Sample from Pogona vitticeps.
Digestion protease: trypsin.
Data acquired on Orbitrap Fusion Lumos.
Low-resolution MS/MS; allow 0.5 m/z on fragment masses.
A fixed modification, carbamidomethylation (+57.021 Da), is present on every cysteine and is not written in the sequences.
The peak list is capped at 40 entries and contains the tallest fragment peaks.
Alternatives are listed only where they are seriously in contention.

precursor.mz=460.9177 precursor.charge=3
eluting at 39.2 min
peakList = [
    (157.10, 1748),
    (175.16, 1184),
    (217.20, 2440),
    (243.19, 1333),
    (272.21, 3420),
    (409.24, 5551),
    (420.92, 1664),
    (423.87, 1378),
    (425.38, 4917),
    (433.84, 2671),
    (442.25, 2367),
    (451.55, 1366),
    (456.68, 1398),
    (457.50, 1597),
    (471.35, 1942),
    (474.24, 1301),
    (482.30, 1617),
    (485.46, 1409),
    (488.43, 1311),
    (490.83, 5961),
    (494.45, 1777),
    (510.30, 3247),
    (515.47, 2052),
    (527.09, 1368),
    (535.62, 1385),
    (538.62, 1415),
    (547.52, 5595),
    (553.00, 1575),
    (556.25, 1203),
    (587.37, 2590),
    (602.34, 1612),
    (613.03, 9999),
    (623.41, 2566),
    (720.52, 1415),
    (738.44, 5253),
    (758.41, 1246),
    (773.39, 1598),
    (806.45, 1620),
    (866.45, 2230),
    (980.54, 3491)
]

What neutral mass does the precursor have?
The value is 1379.731 Da, the product of (m/z − 1.00728) and 3.

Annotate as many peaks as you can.
  157.10 b2
  175.16 y1
  272.21 y2
  409.24 y3
  433.84 y7(2+)
  442.25 y11(3+)
  490.83 y8(2+)
  510.30 y4
  547.52 y9(2+)
  613.03 y10(2+)
  623.41 y5
  738.44 y6
  758.41 b7
  866.45 y7
  980.54 y8

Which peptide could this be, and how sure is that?
GVMINKDITHPR
Est. probability: 99%